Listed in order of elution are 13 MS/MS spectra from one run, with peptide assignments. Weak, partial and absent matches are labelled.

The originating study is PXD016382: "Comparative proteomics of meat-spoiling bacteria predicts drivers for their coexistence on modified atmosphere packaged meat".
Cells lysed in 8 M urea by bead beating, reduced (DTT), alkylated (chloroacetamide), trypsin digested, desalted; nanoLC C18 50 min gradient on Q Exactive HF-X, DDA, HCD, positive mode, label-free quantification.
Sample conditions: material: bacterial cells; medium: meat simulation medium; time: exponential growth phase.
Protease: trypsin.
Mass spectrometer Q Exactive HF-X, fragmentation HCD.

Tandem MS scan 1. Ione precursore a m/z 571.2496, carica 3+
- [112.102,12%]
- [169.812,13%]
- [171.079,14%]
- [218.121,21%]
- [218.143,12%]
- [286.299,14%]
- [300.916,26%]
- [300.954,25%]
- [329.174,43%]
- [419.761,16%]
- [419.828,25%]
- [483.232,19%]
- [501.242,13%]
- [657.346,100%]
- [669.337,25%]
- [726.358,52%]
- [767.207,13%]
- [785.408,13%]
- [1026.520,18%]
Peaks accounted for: no assignments
Top hit: unidentified

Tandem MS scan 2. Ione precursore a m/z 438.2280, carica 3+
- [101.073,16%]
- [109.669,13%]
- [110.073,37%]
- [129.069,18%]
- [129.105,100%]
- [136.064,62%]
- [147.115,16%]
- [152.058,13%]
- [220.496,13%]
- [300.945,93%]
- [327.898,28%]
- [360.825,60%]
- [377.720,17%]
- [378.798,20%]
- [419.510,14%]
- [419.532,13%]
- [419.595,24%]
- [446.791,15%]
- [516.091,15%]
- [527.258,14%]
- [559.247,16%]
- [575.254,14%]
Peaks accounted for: no assignments
Top hit: no peptide assigned

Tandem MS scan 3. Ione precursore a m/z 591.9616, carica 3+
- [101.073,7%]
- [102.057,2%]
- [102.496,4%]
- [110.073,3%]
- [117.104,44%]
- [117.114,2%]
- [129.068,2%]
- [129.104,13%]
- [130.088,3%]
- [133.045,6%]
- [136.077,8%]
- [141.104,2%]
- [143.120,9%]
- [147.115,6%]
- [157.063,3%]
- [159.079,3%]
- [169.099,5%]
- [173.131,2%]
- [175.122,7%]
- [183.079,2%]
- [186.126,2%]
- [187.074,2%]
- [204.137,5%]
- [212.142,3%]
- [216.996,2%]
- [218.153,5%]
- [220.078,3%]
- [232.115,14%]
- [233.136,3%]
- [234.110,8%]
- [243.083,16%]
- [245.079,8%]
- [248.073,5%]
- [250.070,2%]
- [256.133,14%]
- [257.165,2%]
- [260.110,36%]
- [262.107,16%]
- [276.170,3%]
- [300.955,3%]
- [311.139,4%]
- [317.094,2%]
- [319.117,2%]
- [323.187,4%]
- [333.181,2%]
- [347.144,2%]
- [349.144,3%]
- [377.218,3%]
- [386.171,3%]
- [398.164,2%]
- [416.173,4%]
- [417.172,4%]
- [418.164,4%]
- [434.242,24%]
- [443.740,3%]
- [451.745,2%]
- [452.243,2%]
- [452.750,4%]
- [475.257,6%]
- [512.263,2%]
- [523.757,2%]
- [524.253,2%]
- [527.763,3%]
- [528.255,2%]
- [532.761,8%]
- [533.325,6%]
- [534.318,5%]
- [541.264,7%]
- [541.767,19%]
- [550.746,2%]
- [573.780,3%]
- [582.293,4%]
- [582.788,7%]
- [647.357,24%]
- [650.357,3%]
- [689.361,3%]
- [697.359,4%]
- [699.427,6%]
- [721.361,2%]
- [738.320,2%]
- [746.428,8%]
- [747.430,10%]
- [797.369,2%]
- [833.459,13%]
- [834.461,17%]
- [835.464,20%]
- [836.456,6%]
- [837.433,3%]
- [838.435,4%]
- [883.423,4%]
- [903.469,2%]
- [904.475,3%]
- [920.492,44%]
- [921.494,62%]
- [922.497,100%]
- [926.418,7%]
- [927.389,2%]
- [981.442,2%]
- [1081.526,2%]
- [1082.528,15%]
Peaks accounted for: no assignments
Top hit: no confident match

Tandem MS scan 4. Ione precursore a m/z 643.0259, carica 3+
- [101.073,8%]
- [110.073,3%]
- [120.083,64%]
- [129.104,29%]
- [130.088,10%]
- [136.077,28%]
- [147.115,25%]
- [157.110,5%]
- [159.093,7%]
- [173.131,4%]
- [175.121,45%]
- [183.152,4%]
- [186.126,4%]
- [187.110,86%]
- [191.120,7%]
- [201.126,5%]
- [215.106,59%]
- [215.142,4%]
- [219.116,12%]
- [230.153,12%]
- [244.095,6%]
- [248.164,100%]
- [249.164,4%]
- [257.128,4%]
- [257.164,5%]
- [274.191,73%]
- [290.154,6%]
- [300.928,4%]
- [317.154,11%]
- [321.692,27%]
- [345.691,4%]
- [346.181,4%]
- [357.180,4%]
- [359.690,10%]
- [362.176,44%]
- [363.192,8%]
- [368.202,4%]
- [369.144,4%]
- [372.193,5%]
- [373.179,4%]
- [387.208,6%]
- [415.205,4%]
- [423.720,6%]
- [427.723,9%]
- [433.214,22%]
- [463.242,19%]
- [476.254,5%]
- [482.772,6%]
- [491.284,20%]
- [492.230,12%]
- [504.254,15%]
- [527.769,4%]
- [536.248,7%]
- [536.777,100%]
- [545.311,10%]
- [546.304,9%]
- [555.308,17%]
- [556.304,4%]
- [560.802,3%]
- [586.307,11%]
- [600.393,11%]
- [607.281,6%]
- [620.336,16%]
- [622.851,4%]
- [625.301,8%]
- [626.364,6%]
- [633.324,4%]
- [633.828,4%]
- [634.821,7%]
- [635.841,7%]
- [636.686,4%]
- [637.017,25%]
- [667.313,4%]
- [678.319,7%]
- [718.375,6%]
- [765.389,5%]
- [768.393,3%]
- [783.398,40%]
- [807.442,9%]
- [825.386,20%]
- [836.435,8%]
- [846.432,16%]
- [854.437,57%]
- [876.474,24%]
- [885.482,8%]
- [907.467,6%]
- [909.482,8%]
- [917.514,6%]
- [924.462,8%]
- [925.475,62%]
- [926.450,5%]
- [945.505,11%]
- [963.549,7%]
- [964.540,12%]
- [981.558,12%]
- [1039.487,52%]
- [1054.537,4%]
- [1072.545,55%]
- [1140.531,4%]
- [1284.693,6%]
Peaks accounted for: no assignments
Top hit: unidentified

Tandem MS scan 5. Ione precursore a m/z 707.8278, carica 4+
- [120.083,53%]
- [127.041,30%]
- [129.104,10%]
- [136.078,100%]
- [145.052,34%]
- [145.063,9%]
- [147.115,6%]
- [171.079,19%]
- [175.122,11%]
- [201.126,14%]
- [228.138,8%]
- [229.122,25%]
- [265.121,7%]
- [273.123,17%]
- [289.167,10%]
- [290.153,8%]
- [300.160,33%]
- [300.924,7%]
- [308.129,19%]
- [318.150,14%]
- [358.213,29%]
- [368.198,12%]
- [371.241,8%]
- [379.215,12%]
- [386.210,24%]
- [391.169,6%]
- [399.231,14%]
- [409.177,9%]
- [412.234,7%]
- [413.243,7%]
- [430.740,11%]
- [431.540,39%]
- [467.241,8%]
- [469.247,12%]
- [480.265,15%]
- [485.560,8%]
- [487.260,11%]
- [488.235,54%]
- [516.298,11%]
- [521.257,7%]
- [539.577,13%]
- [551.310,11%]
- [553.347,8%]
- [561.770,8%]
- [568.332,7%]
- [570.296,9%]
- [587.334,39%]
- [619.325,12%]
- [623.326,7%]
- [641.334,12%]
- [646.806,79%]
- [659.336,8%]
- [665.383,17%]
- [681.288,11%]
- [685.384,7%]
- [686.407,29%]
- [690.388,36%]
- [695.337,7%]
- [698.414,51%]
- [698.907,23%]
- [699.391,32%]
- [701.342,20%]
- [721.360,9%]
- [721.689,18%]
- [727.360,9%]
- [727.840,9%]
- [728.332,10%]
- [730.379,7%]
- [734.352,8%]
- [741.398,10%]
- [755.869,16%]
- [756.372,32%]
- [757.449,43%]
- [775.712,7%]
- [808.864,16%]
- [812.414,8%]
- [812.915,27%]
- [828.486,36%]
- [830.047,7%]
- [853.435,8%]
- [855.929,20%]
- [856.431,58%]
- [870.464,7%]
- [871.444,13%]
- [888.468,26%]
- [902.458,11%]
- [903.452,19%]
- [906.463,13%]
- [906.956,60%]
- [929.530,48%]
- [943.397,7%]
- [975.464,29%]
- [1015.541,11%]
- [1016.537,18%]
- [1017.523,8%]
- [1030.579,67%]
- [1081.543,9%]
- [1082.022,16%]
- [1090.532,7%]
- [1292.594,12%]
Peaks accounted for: no assignments
Top hit: no confident match

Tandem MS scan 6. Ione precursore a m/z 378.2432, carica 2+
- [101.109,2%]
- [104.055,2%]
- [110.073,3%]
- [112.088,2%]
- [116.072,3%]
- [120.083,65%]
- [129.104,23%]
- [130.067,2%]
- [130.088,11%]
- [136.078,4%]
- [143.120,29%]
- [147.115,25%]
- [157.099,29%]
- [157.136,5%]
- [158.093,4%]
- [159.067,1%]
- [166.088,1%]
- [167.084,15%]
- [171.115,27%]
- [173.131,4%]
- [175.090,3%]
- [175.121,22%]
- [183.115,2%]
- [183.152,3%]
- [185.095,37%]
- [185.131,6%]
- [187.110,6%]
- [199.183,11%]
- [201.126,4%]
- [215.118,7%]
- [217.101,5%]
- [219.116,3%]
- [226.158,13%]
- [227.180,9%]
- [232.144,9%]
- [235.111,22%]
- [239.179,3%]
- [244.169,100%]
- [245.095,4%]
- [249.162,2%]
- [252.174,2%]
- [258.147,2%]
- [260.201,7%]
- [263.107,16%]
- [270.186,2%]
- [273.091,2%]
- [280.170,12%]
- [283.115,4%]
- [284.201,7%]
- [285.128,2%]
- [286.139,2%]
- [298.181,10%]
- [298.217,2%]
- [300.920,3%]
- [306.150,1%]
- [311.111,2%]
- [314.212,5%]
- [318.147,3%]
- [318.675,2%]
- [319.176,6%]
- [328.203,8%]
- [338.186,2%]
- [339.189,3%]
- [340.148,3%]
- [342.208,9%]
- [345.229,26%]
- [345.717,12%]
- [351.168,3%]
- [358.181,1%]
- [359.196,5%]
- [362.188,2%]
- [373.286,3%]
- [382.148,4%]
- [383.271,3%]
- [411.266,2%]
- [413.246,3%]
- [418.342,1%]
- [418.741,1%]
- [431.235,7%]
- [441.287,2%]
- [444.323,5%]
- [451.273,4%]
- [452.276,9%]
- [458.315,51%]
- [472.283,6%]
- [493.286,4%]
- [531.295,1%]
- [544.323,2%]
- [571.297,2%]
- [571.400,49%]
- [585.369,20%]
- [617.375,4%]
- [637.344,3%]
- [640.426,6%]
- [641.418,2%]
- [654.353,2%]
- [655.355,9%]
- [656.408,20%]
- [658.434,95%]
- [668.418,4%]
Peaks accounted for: no assignments
Top hit: none found

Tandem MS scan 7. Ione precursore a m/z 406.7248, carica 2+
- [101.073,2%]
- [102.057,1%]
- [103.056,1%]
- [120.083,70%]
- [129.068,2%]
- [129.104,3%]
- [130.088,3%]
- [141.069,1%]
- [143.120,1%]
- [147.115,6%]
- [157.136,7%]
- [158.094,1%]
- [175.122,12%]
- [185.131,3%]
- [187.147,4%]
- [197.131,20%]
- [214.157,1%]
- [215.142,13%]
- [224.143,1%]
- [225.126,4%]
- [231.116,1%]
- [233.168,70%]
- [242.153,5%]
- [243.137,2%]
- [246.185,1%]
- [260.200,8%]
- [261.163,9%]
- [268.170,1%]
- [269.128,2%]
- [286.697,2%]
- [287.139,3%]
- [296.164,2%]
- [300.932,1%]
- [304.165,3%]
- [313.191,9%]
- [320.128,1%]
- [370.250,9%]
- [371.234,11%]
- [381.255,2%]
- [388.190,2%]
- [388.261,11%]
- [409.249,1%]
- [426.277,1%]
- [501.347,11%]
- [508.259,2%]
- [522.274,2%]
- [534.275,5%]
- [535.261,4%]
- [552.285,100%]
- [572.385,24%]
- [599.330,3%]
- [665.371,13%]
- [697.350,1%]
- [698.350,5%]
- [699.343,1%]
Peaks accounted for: 147.115 = y1 +K; 552.285 = y5; 261.163 = b2 +LF; 522.274 = b4 +FN; 129.104 = y1-H2O; 130.088 = y1-NH3; 388.190 = y4-NH3; 534.275 = y5-H2O; 535.261 = y5-NH3; 233.168 = a2; 120.083 = imm(F)
Top hit: LFFNSGK
Confidence: outside chance

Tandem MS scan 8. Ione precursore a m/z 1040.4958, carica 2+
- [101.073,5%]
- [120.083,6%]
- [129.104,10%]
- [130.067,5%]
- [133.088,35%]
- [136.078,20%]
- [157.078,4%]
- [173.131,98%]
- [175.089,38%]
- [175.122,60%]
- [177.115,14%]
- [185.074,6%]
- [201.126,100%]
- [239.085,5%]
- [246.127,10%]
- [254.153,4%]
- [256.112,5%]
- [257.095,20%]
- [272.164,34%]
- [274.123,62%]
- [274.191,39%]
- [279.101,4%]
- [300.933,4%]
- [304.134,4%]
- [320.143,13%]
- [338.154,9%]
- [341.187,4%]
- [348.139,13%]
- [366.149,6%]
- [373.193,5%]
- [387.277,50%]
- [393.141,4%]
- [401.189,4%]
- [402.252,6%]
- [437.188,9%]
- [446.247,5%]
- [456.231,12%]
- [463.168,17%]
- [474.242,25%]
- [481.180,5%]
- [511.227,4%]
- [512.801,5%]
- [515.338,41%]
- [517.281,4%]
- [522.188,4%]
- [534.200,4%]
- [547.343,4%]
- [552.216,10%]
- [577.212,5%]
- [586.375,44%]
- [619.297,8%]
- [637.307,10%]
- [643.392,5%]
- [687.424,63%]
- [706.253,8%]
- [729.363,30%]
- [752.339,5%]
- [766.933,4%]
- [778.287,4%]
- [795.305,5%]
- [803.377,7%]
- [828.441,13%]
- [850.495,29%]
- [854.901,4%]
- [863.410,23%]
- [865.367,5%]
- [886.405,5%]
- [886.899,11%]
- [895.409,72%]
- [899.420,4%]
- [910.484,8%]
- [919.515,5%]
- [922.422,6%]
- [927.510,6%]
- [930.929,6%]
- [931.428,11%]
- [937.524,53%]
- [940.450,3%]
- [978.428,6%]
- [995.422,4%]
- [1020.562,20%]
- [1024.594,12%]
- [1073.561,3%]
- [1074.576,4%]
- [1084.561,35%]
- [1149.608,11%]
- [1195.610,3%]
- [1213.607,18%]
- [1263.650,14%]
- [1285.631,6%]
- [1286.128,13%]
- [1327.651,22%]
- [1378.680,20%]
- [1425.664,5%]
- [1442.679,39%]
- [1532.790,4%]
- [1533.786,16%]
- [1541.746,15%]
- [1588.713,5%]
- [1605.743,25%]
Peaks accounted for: no assignments
Top hit: unassigned

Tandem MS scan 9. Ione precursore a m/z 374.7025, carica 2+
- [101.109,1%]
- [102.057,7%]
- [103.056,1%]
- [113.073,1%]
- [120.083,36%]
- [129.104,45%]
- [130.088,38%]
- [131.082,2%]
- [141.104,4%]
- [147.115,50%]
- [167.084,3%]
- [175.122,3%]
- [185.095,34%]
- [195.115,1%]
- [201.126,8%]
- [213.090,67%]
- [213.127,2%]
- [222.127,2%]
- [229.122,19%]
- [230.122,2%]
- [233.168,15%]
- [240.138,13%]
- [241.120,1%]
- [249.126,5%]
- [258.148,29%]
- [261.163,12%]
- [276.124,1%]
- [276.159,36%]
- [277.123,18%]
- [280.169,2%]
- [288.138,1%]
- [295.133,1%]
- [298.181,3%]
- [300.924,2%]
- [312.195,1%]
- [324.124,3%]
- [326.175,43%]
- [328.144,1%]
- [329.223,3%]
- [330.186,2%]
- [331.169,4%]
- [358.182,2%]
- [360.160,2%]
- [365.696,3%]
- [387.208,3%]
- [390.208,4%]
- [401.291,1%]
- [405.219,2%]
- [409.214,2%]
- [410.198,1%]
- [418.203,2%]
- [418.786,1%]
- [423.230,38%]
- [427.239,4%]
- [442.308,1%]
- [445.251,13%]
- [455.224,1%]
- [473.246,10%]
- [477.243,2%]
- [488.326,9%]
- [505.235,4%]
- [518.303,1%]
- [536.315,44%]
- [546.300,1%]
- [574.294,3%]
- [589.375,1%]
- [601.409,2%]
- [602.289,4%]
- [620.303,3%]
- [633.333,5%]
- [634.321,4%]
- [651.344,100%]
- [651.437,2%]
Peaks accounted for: no assignments
Top hit: no peptide assigned

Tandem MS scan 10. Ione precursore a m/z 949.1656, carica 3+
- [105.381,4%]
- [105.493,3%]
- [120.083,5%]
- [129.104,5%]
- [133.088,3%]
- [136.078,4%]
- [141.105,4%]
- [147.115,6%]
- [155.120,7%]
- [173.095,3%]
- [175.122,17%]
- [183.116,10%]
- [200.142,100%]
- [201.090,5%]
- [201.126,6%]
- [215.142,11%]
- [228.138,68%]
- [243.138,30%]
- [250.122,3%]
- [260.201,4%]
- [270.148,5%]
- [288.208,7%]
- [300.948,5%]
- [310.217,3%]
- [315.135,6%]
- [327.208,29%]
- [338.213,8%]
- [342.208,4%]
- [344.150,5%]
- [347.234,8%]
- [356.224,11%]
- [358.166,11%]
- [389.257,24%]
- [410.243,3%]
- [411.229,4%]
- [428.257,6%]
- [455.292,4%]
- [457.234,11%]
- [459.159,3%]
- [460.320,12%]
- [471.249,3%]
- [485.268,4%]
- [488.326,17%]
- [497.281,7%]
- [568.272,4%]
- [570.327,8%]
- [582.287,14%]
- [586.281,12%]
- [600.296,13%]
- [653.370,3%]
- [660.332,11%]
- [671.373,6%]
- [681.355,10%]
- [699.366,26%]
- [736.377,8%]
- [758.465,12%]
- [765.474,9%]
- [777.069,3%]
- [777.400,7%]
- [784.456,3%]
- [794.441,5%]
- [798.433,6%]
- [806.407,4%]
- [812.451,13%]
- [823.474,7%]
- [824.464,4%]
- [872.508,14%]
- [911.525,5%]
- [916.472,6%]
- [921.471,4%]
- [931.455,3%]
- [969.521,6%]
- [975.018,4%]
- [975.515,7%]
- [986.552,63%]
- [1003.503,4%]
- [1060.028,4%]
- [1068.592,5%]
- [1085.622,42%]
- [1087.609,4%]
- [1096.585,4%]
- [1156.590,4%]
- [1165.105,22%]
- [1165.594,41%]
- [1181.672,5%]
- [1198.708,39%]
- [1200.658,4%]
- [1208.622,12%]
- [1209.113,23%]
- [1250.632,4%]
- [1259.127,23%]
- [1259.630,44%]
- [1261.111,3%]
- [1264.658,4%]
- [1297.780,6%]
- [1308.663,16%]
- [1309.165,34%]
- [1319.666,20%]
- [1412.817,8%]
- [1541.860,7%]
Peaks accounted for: no assignments
Top hit: not identified

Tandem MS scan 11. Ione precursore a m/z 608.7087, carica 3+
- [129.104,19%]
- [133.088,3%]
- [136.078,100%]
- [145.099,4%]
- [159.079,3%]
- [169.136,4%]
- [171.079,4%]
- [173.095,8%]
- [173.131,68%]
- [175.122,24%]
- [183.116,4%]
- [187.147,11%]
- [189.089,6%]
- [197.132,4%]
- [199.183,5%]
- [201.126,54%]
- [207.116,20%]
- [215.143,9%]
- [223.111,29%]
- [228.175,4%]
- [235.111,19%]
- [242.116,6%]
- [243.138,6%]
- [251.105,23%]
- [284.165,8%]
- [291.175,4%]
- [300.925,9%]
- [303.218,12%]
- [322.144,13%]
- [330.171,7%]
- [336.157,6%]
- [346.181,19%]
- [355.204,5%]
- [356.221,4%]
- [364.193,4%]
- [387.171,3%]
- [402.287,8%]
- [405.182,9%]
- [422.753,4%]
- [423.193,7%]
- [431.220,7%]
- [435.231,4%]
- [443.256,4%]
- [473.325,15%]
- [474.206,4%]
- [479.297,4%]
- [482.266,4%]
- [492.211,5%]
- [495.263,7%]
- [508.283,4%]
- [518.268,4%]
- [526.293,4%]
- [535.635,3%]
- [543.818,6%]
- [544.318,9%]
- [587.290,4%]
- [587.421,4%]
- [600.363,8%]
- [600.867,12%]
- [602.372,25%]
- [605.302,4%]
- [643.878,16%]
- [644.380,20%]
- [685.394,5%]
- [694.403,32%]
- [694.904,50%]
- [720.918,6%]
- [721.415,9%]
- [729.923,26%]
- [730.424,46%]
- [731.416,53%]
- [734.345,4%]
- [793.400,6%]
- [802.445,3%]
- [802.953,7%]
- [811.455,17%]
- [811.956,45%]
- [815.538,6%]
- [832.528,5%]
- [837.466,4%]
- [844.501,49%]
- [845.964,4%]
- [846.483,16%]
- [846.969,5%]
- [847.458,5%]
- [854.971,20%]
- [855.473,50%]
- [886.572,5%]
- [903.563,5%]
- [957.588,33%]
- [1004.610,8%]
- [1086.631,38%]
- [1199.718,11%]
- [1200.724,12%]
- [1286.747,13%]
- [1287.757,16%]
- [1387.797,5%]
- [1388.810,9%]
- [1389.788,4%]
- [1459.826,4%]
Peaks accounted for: 187.147 = y3++ +ILK; 587.421 = y5 +IT; 815.538 = y7 +DI; 886.572 = y8 +A; 228.175 = b2 +KV; 129.104 = y1-H2O; 183.116 = b4-NH3++
Top hit: KVPGLVDQTADIITILK
Confidence: outside chance

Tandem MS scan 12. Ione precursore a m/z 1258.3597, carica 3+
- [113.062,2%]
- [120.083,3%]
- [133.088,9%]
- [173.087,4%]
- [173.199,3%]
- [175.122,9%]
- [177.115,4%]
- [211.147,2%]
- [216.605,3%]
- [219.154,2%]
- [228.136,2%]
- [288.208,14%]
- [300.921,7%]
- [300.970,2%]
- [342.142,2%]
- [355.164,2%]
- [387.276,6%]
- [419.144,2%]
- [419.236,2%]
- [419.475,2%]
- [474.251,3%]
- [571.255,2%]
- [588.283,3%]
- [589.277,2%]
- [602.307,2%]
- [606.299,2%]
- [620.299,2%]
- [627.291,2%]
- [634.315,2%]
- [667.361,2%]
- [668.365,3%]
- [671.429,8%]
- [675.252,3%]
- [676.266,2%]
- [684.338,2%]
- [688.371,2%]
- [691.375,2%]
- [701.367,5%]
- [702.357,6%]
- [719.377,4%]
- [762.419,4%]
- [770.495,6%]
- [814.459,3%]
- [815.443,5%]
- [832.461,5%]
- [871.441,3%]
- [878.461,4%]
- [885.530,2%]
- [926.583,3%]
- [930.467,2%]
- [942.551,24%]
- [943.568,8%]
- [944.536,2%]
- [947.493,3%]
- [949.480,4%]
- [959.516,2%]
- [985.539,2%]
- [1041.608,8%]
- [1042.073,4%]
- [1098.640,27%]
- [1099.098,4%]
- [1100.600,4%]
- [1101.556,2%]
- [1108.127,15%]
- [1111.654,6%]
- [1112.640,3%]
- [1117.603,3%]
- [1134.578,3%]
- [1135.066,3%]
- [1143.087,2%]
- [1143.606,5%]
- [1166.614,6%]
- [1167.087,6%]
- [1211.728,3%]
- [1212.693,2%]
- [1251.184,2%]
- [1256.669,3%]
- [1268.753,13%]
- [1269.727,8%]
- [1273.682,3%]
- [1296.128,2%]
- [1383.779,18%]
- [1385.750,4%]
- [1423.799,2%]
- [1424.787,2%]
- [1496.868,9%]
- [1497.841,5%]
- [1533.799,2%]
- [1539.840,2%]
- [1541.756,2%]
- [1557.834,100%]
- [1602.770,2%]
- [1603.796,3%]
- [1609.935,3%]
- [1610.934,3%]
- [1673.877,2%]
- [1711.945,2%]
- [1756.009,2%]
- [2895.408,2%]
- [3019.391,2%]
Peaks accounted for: no assignments
Top hit: unknown

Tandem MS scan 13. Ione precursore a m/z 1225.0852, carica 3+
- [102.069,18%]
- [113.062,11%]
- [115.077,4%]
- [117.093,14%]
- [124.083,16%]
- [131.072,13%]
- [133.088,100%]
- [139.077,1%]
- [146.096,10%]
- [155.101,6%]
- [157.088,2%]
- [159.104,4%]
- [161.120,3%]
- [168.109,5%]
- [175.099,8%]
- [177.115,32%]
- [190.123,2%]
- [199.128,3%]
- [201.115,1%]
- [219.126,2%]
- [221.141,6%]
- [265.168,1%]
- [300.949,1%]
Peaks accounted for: no assignments
Top hit: none found